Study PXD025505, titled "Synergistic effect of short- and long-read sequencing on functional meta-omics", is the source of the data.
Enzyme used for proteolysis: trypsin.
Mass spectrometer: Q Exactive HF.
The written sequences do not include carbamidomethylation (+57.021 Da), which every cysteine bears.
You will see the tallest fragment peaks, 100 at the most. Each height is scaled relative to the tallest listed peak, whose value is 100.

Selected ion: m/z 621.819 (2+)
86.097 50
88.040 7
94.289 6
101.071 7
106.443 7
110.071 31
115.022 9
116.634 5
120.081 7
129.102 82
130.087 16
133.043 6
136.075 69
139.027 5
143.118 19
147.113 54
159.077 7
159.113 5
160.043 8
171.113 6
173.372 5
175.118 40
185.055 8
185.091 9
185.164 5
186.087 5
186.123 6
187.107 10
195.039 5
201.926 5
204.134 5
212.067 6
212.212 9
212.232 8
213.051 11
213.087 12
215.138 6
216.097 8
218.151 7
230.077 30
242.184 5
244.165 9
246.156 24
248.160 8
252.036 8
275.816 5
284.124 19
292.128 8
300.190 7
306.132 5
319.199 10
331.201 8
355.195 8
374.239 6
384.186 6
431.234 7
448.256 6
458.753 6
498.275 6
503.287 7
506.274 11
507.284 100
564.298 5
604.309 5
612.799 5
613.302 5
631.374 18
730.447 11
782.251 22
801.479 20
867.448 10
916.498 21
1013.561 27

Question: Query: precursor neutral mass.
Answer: 1241.623 Da, where the mass equals 2 times (m/z − 1.00728).

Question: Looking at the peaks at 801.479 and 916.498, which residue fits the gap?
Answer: For a gap of 115.019, the match is aspartate (D), with residue mass 115.027.

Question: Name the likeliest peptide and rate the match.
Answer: DNPDAVKENIK - 0.99

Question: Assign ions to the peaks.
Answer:
86.097  immonium L/I
88.040  a1
129.102  y1-18
130.087  y1-17
147.113  y1
212.067  b2-18
213.051  b2-17
230.077  b2
242.184  y2-18
284.124  int PDA
374.239  y3
458.753  y8^2
498.275  y9-18^2
503.287  y4
507.284  y9^2
564.298  y10^2
613.302  precursor-17^2
631.374  y5
730.447  y6
801.479  y7
916.498  y8
1013.561  y9

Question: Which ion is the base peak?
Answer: Peak at m/z 507.284, assigned y9^2: the last 9 residues (PDAVKENIK), charge 2+.

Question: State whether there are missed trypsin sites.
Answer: Yes: after K7 (1 in all).

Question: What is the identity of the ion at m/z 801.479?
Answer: m/z 801.479 is assigned as y7, that is, the last 7 residues (AVKENIK), charge 1+.